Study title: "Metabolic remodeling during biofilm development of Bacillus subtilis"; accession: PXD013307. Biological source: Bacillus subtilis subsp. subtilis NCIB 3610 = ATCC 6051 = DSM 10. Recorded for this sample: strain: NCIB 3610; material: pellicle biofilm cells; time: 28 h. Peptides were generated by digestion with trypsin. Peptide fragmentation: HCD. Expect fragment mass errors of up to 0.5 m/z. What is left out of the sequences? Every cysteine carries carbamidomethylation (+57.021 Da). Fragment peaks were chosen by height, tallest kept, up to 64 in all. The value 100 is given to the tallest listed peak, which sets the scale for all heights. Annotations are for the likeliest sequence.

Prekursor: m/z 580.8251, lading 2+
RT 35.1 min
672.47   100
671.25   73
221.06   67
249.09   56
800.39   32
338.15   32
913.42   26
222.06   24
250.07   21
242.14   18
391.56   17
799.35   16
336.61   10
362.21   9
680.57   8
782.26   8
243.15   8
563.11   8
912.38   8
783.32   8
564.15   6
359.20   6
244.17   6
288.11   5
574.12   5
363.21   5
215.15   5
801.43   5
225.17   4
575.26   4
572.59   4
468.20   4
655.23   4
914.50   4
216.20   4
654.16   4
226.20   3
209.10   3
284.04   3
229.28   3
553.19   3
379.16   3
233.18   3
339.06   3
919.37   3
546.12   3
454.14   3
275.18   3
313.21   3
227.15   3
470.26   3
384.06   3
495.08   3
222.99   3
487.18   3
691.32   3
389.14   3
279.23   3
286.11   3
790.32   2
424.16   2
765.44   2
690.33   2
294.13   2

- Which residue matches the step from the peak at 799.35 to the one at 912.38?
  They sit 113.03 apart, and that matches leucine or isoleucine (L/I) (residue mass 113.08).

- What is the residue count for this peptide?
  10 residues long.

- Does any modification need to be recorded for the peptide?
  No, none.

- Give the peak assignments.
  y2: 288.11
y3: 359.20
y4: 487.18
y6: 671.25
y6 2+: 336.61
y7: 799.35
y8: 912.38
b2: 249.09
b3: 362.21
y4-NH3: 470.26
y7-NH3: 782.26
a2: 221.06

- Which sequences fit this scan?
  TFIQPSQALR
ID confidence: confident

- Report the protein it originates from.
  Amidophosphoribosyltransferase (purF, P00497), residues 323 to 332.

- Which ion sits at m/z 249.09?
  Peak m/z 249.09 -> b2: the first 2 residues (TF), charge 1+.

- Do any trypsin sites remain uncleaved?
  Count: 0.